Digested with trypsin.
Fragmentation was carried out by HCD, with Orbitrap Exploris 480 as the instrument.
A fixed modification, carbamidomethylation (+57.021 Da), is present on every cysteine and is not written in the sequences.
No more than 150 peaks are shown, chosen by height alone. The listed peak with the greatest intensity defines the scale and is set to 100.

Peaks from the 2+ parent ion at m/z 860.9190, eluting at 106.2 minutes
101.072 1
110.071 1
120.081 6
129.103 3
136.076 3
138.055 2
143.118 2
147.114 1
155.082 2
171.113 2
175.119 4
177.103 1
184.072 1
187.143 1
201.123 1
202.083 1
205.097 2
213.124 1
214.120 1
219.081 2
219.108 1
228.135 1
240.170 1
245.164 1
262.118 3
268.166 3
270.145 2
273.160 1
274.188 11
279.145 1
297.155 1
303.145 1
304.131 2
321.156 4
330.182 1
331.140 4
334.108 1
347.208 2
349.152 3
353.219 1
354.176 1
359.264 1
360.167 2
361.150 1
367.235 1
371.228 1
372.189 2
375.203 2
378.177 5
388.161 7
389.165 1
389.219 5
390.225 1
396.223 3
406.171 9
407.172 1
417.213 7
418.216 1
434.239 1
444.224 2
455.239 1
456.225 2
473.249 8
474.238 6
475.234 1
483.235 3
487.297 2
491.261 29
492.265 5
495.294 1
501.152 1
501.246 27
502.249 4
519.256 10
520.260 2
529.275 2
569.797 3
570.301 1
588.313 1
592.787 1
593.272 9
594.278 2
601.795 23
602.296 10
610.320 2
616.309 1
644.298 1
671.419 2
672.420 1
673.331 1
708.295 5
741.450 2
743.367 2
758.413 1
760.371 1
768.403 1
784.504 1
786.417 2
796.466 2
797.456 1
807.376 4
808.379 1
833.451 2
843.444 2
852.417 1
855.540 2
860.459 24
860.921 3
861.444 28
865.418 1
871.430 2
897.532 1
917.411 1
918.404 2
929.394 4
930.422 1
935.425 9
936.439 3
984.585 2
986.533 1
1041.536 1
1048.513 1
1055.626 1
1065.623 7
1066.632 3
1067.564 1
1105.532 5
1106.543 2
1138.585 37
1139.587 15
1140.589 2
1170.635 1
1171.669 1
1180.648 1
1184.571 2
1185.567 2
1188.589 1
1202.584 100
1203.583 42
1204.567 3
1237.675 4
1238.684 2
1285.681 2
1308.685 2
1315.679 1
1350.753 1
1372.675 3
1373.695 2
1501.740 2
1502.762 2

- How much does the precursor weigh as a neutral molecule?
  Multiplying (m/z − 1.00728) by 2 gives a neutral mass of 1719.823 Da.

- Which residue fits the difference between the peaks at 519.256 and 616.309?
  Gap 97.053: proline (P), residue mass 97.053.

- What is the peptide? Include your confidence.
  GSGFGIPGIQVDGM[+15.9949]DVR, 0.99

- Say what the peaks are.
  101.072 imm Q
120.081 imm F
155.082 int. PG
175.119 y1
177.103 int. GF-28
184.072 b3-18
202.083 b3
205.097 int. GF
228.135 int. QV
262.118 int. GFG
268.166 int. GIP
274.188 y2
321.156 a4
331.140 b4-18
349.152 b4
372.189 y3-17
375.203 int. GFGI
378.177 a5
388.161 b5-18
389.165 b5-18 M+1
389.219 y3
390.225 y3 M+1
396.223 int. PGIQ
406.171 b5
407.172 b5 M+1
491.261 a6
492.265 a6 M+1
495.294 int. PGIQV
501.246 b6-18
502.249 b6-18 M+1
519.256 b6
520.260 b6 M+1
529.275 y5-64
569.797 y11-64^2
570.301 y11-64^2 M+1
588.313 a7
592.787 y11-18^2
593.272 y5
594.278 y5 M+1
601.795 y11^2
602.296 y11^2 M+1
610.320 int. PGIQVD
616.309 b7
644.298 y6-64
673.331 b8
708.295 y6
743.367 y7-64
768.403 b9-18
786.417 b9
807.376 y7
808.379 y7 M+1
852.417 precursor-17^2
860.921 precursor^2
871.430 y8-64
917.411 y8-18
918.404 y8-17
935.425 y8
1041.536 y10-64
1048.513 y9
1105.532 y10
1106.543 y10 M+1
1138.585 y11-64
1139.587 y11-64 M+1
1140.589 y11-64 M+2
1184.571 y11-18
1185.567 y11-18 M+1
1202.584 y11
1203.583 y11 M+1
1308.685 y13-64
1315.679 y12
1372.675 y13
1501.740 y14-18
Probably co-isolated: VAVTLGDPAGVGPEVIVK (2+), giving y1 147.114, b2 171.113, y3 359.264, b4 371.228, y7 741.450, y11 1065.623, y13 1237.675